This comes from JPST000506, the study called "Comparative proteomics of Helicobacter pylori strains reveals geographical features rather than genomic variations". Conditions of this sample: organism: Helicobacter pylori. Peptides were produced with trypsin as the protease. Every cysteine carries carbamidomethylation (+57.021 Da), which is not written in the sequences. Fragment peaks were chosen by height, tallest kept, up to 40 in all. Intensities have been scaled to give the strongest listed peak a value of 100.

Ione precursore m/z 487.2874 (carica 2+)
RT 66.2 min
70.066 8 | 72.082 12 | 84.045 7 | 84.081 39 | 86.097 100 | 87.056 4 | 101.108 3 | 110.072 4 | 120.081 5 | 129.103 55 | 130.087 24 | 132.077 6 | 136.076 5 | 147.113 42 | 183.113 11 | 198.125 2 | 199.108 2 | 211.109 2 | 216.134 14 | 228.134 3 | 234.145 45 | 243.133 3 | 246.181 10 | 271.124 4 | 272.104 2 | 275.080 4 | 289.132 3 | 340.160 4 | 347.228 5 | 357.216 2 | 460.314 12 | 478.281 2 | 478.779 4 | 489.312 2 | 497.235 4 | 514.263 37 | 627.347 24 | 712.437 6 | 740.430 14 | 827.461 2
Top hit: RIEDLLSK
Confidence: 0.98
Lower-ranked matches: n/a
Molecular formula: C42H76N12O14
Monoisotopic mass: 972.5604 Da
Precursor error: -0.2 ppm
Explained intensity: 83%
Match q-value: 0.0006
Annotated peaks: 147.113 [y1], 234.145 [y2], 347.228 [y3], 460.314 [y4], 514.263 [b4], 627.347 [b5], 740.430 [b6], 827.461 [b7], 129.103 [y1-H2O], 130.087 [y1-NH3], 216.134 [y2-H2O], 497.235 [b4-NH3], 712.437 [a6], 478.281 [p-H2O++], 478.779 [p-NH3++], 243.133 [int IE], 84.045 [immonium E-H2O], 84.081 [immonium K-NH3], 86.097 [immonium L/I], 101.108 [immonium K]